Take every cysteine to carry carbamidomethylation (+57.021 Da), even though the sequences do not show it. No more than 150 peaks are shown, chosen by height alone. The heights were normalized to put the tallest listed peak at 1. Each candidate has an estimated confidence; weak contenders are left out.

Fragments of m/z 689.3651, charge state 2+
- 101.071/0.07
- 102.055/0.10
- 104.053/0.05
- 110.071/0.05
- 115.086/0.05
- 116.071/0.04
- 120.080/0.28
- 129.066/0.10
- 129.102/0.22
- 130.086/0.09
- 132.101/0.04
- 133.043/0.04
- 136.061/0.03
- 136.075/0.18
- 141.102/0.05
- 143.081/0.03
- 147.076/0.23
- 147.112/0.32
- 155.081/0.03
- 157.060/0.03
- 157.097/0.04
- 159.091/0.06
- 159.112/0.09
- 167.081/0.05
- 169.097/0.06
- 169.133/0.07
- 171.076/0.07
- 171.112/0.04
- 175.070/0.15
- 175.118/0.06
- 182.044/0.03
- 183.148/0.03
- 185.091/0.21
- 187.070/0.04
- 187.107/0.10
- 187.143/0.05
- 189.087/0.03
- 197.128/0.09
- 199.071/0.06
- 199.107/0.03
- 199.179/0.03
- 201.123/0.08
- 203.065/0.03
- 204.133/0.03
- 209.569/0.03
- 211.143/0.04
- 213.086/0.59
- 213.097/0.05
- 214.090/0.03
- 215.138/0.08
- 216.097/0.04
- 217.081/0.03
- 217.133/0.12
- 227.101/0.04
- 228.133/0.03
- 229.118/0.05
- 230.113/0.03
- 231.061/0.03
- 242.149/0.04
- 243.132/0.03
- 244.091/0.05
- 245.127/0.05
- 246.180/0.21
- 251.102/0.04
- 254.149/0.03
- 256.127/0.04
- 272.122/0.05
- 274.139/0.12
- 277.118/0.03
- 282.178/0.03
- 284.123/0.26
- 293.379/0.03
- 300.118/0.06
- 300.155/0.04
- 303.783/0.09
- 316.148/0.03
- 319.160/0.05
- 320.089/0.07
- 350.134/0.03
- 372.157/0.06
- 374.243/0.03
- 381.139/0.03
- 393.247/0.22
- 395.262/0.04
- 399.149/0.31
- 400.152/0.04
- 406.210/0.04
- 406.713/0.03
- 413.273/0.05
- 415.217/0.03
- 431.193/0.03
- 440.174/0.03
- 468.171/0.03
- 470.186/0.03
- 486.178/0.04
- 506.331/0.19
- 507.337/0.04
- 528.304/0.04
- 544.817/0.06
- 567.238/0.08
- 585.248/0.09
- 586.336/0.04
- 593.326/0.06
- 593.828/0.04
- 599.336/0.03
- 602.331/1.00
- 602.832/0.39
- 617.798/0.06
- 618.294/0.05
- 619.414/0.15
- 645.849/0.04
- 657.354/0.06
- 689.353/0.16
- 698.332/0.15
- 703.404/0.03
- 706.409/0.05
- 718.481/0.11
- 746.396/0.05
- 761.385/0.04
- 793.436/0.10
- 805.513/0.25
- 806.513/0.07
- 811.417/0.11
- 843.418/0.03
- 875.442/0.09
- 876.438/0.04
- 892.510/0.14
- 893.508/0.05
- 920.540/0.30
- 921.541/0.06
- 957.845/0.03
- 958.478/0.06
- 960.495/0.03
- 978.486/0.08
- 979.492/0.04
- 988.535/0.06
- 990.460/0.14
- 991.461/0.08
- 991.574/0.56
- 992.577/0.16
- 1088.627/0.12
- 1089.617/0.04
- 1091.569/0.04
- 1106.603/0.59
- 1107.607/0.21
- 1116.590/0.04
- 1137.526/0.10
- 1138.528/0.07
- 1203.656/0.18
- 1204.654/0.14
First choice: SSPDADSVILFVK [99%]
Formula: C62H100N14O21; Precursor error: -2.2 ppm; Protein match: Translocon-associated protein subunit alpha (LOC116305411, A0A6P8IVP0); Precursor neutral mass: 1376.716 Da
Ions assigned: 120.080 imm F, 129.102 y1-H2O, 130.086 y1-NH3, 147.076 a2, 147.112 y1, 157.060 b2-H2O, 157.097 internal SP-CO, 159.112 internal SV-CO, 167.081 internal SP-H2O, 169.097 internal SV-H2O, 175.070 b2, 185.091 internal SP, 187.070 internal DA, 187.107 internal SV, 203.065 internal DS, 213.086 internal PD, 214.090 internal PD isotope, 246.180 y2, 272.122 b3, 284.123 internal PDA, 300.118 internal SPD, 374.243 internal ILF, 393.247 y3, 399.149 internal PDAD, 400.152 internal PDAD isotope, 413.273 internal SVIL, 415.217 internal DSVI, 440.174 b5-H2O, 486.178 internal PDADS, 506.331 y4, 507.337 y4 isotope, 585.248 internal PDADSV, 593.326 y11-H2O 2+, 593.828 y11-H2O 2+ isotope, 602.331 y11 2+, 602.832 y11 2+ isotope, 619.414 y5, 645.849 y12 2+, 718.481 y6, 805.513 y7, 806.513 y7 isotope, 920.540 y8, 921.541 y8 isotope, 991.574 y9, 992.577 y9 isotope, 1106.603 y10, 1107.607 y10 isotope, 1203.656 y11, 1204.654 y11 isotope

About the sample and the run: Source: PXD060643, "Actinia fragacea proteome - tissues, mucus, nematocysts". The sample was prepared from Actinia fragacea. Experimental condition: extract: SDT buffer protein extract, trypsin digest. enzyme=trypsin. The instrument was Q Exactive HF, and the fragmentation method was HCD.